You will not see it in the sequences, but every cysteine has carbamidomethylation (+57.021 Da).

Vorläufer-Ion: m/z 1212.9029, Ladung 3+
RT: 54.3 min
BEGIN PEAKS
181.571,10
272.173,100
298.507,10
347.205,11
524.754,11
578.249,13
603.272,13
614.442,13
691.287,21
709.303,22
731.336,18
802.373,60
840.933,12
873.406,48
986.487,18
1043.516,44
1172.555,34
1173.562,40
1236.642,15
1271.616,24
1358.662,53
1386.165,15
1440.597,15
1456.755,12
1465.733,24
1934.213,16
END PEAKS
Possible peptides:
1) SGAQFSMPGMMDTVLNLGLNDVSVEGLAAQTDDPR	90%
PTMs: none | Error: -1.0 ppm | Explained intensity: 78% | Backbone bonds with an ion: 13 of 34 | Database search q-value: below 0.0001 | Protein: Pyruvate, phosphate dikinase (ppdK, A0A0D8FS54) | Measured neutral mass: 3635.687 Da | Residues whose order the peaks leave open: S1-S6, P8-V14, L15-V22, T31-D33, P34-R35
Annotated peaks:
BEGIN PEAKS
181.571,10 none
272.173,100 y2+
298.507,10 none
347.205,11 none
524.754,11 none
578.249,13 b6+
603.272,13 y5+
614.442,13 none
691.287,21 b7-H2O+
709.303,22 b7+
731.336,18 y6+
802.373,60 y7+
840.933,12 none
873.406,48 y8+
986.487,18 y9+
1043.516,44 y10+
1172.555,34 y11+
1173.562,40 y11+ M+1
1236.642,15 none
1271.616,24 y12+
1358.662,53 y13+
1386.165,15 none
1440.597,15 b14+
1456.755,12 none
1465.733,24 none
1934.213,16 none
END PEAKS

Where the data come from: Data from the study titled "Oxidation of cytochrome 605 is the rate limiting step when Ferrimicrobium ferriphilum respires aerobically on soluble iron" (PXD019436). Species sampled: Ferrimicrobium acidiphilum DSM 19497. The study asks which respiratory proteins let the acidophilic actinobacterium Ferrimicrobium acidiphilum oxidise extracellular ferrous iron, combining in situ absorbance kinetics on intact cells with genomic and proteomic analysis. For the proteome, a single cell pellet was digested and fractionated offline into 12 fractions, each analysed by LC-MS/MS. The digest was prepared with trypsin. Instrument: Orbitrap Fusion (fragmentation by HCD).